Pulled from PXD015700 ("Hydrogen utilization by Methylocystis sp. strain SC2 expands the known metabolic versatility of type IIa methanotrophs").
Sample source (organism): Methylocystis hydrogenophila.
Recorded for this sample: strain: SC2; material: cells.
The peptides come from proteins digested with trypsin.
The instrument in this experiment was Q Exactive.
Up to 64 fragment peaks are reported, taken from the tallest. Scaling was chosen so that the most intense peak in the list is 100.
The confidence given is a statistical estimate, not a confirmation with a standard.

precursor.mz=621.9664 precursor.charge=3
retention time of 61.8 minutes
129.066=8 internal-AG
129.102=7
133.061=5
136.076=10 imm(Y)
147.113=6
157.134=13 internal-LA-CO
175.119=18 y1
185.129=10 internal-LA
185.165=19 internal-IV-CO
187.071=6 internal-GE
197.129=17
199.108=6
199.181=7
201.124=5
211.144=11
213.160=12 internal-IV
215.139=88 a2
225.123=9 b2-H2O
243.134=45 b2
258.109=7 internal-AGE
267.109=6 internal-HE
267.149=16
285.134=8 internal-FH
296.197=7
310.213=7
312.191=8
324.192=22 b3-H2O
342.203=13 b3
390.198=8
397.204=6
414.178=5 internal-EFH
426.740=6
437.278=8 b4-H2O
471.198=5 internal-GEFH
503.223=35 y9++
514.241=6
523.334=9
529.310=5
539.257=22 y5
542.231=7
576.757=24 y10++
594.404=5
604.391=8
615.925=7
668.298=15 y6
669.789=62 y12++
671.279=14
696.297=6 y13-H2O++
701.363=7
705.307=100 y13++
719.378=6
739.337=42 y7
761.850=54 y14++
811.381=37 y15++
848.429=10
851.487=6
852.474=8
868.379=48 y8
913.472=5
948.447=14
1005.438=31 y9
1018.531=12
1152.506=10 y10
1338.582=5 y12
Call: EIVLAGEFHEAEGGSYR
Estimated confidence: 99%
Lower-ranked matches: none
Mods: none
Chemical formula: C82H122N22O28
Intensity explained: 76%
Bonds covered: 11 of 16
Precursor neutral mass: 1862.877 Da